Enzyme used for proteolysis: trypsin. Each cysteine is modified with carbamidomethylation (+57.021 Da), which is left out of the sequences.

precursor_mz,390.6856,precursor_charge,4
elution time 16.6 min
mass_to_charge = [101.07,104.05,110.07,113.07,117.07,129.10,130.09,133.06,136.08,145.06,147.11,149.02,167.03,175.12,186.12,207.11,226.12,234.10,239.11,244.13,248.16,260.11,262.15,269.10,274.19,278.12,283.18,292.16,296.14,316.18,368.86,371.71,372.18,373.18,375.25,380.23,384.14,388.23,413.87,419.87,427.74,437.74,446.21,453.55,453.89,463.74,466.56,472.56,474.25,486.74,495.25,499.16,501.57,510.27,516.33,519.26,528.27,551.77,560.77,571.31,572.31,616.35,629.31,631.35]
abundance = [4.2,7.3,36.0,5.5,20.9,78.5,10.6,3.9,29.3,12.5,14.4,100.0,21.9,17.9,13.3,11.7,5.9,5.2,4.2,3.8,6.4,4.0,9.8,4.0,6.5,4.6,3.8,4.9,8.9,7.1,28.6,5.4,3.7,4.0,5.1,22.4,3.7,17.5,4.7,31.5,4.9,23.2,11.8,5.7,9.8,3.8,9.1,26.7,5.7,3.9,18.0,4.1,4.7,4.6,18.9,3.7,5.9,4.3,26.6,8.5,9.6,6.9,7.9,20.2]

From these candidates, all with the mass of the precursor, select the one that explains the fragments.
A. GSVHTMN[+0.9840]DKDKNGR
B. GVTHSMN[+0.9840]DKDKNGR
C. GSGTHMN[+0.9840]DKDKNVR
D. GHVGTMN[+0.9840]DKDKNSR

C (GSGTHMN[+0.9840]DKDKNVR). Per candidate, the matched b and y ions number 5 for A, 2 for B, 17 for C and 4 for D.

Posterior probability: 0.99
Labelled peaks: imm(H) 110.07, y10+++ 419.87, y12+++ 472.56, y9++ 560.77, y7++ 437.74, y6++ 380.23, a2 117.07, y5 631.35, y4 516.33, y8++ 495.25, y1 175.12, y3 388.23, b2 145.06, int. GTH 296.14, y10++ 629.31, imm(M) 104.05, y5++ 316.18, y2 274.19, y11+++ 453.55, y6-NH3++ 371.71, y7+++ 292.16, y13+++ 501.57, int. GTH-H2O 278.12, y9-H2O++ 551.77, int. TH 239.11, int. HMN[+0.9840]D 499.16, int. HM 269.10, y8-NH3++ 486.74, int. DK 244.13, int. HMN[+0.9840] 384.14